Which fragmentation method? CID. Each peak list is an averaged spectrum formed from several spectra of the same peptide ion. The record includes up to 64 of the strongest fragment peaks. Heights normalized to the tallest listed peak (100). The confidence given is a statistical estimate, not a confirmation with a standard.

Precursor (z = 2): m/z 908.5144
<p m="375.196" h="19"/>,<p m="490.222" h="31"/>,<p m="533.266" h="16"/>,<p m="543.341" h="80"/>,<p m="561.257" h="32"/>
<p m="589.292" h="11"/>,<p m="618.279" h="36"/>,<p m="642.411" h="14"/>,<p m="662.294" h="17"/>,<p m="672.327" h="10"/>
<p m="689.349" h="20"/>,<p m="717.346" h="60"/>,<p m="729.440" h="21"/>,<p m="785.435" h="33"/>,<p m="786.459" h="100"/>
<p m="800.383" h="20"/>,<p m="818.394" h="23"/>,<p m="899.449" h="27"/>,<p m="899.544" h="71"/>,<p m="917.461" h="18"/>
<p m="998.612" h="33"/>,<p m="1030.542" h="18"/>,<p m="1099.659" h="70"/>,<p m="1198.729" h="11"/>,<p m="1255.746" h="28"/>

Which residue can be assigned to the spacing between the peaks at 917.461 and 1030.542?
Observed 113.081, residue mass 113.084, matched to leucine or isoleucine (L/I).

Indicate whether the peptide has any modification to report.
No modification to report.

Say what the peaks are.
543.341: y5; 642.411: y6; 729.440: y7; 786.459: y8; 899.544: y9; 998.612: y10; 1099.659: y11; 1198.729: y12; 1255.746: y13; 785.435: y16²⁺; 375.196: b3; 490.222: b4; 561.257: b5; 618.279: b6; 717.346: b7; 818.394: b8; 917.461: b9; 1030.542: b10; 800.383: b8-H2O; 899.449: b9-H2O; 533.266: a5; 689.349: a7

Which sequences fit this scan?
FVQDAGVTVLGSVPSLVK
Reliability: 0.99

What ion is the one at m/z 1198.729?
That peak, m/z 1198.729, is y12: the last 12 residues (VTVLGSVPSLVK), charge 1+.

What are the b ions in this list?
b3, b4, b5, b6, b7, b8, b9 and b10.

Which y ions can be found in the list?
y5, y6, y7, y8, y9, y10, y11, y12, y13 and y16.